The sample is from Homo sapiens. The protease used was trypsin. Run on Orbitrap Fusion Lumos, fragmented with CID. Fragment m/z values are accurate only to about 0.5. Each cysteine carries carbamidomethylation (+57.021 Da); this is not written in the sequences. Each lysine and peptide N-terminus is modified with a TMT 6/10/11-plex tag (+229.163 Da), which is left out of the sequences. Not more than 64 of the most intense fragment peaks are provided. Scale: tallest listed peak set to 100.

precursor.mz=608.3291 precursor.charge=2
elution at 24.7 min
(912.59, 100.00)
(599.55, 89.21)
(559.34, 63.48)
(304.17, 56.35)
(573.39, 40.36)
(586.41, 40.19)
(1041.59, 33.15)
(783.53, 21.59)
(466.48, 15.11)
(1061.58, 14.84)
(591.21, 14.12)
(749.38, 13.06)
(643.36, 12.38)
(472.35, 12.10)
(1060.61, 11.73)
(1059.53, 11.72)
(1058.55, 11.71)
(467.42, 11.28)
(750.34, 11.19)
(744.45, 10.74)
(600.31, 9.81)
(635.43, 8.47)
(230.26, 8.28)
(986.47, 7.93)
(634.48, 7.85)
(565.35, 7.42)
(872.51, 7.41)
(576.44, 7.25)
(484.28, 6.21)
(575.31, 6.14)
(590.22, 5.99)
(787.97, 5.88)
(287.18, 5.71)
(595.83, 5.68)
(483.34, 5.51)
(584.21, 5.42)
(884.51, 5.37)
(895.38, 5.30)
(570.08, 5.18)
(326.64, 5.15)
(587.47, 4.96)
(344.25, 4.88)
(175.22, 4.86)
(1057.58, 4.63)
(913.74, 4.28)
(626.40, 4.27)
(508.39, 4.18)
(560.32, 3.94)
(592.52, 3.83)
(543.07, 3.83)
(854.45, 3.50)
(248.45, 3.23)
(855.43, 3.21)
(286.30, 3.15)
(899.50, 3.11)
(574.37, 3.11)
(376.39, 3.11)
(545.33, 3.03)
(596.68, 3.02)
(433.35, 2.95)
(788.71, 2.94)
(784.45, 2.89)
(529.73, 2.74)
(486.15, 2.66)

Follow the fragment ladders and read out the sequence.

The precursor at m/z 608.3291 with charge 2+ has a neutral mass of 1214.644 Da.

Reading from the C-terminal end, the y series starts at water plus a proton (19.018):
y1 175.22: +156.20 = R
y2 304.17: +128.95 = E
y3 433.35: +129.18 = E
y5 643.36: +210.01 = possibly L/I + P (order not shown)
y6 744.45: +101.09 = T
y7 872.51: +128.06 = Q
Spacing between the final y ion and MH+: 343.14 = N with the terminal +229.16

Start at 1.007 (a proton) and follow the b series from the N-terminus:
b1 344.25: +343.24 = N with the terminal +229.16
b2 472.35: +128.10 = Q
b3 573.39: +101.04 = T
b5 783.53: +210.14 = possibly L/I + P (order not shown)
b6 912.59: +129.06 = E
b7 1041.59: +129.00 = E
From the final b ion to the whole peptide (MH+ minus water): 156.05 = R

What the steps support is NQT[gap 210.14]EER; they leave the rest open.

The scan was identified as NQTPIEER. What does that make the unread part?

The gap of 210.14 is PI, calculated 210.137.
Its calculated mass is 1214.646 Da, and the precursor gives 1214.644.

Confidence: 99%
Peak identities: 175.22 [y1] | 286.30 [y2-18] | 287.18 [y2-17] | 304.17 [y2] | 344.25 [b1] | 433.35 [y3] | 472.35 [b2] | 545.33 [a3] | 573.39 [b3] | 574.37 [b3 M+1] | 599.55 [precursor-18^2] | 626.40 [y5-17] | 643.36 [y5] | 744.45 [y6] | 783.53 [b5] | 784.45 [b5 M+1] | 854.45 [y7-18] | 872.51 [y7] | 884.51 [a6] | 912.59 [b6] | 913.74 [b6 M+1] | 1041.59 [b7]